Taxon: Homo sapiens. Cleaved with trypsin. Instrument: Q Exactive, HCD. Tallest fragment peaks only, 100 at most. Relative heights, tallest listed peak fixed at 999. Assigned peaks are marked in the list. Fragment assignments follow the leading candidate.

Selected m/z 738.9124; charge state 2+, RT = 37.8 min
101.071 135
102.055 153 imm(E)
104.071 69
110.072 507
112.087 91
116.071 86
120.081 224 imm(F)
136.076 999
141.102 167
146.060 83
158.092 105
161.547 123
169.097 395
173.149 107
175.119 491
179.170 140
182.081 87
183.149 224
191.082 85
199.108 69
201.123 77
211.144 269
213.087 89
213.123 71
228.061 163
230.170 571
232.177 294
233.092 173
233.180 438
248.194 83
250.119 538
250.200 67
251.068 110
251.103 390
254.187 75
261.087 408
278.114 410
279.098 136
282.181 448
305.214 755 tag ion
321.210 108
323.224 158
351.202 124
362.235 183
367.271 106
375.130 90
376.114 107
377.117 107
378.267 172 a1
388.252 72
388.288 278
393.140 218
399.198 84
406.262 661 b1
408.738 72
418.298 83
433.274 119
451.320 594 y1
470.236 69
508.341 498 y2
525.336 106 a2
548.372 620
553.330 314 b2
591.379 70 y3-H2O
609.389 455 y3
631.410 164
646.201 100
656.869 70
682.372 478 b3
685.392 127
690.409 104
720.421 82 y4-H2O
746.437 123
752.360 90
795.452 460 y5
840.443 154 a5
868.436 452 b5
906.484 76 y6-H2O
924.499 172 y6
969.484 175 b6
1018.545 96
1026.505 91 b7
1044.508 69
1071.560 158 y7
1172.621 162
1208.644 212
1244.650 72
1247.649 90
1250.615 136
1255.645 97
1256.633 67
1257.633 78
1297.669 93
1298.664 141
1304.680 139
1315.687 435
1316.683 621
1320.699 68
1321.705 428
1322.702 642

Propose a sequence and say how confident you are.
[TMTpro]-TFEGETGK[TMTpro]
Reliability: 99%

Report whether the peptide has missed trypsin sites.
Zero.

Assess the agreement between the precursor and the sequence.
theoretical_mz=738.9131; error=-1.0 ppm.

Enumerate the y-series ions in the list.
y1, y2, y3, y5, y6 and y7.

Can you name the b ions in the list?
b1, b2, b3, b5, b6 and b7.